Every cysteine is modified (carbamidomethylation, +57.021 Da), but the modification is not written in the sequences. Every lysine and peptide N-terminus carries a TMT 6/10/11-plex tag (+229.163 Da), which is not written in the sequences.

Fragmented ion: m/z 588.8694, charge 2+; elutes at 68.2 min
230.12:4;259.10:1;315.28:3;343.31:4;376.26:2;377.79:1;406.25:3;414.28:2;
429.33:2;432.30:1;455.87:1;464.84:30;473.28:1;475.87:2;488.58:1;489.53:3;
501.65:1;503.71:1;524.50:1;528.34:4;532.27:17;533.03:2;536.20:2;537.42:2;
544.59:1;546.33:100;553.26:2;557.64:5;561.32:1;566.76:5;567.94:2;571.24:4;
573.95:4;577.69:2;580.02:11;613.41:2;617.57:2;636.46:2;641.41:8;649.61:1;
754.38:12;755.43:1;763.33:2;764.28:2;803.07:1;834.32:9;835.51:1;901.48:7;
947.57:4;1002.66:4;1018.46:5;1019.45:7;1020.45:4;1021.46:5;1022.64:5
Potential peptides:
1. LANLLFTR (0.50)
2. LANILFTR (0.50)
Labelled peaks, taking the likeliest candidate:
754.38,b5
580.02,p-H2O++
834.32,y7
641.41,b4
901.48,b6
1002.66,b7
528.34,b3
343.31,b1
406.25,y3-NH3
315.28,a1
536.20,y4
414.28,b2
763.33,y6
613.41,a4
755.43,b5 13C
835.51,y7 13C

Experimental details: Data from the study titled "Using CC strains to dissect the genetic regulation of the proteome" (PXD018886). The origin of the sample is Mus musculus. Experimental condition: material: liver; strain: Collaborative Cross inbred strains (mixed); mixed: 10 Collaborative Cross mice of both sexes plus pooled reference channel. The digestion used trypsin. Acquired on Orbitrap Fusion Lumos with CID. MS2 resolution: low (0.5 m/z tolerance).